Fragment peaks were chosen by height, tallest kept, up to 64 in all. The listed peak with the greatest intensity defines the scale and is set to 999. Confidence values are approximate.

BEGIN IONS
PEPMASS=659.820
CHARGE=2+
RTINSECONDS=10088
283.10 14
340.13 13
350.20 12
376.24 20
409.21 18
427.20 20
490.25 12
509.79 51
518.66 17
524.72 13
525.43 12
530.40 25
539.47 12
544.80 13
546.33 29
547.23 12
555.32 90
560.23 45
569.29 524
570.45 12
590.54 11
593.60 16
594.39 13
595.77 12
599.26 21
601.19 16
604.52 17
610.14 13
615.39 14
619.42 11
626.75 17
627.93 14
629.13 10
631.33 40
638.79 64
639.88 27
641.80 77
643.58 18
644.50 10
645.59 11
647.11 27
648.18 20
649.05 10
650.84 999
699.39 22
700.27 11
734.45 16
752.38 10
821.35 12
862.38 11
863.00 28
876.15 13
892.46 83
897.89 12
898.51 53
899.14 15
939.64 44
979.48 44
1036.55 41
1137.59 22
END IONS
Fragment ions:
* 427.20 = y4
* 892.46 = b6
* 979.48 = b7
* 1036.55 = b8
* 1137.59 = b9
* 650.84 = parent-H2O++
Proposed peptide: [+229.1629]-IEFDSASGTY (confidence 0.90)
Mods: a TMT 6/10/11-plex tag on the N-terminus
Elemental formula: C56[13C]4H88N11[15N]O21
Calculated monoisotopic mass: 1317.6292 Da
Bonds covered: 4 of 9
From protein: Dolichyl-diphosphooligosaccharide--protein glycosyltransferase subunit 2 (Rpn2, P25235)
Precursor neutral mass: 1317.625 Da
Specificity: one end was not made by the enzyme

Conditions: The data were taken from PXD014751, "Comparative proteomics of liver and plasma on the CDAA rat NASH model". The sample derives from Rattus norvegicus. Sample conditions: strain: Han Wistar (RjHan:WI); time: 12 weeks on diet; diet: CDAA and CSAA animals mixed in one TMT plex. For digestion, trypsin was used. Instrument used: Orbitrap Fusion Lumos. Fragmentation used: CID. Fragments were measured at unit resolution, so match them within 0.5 m/z.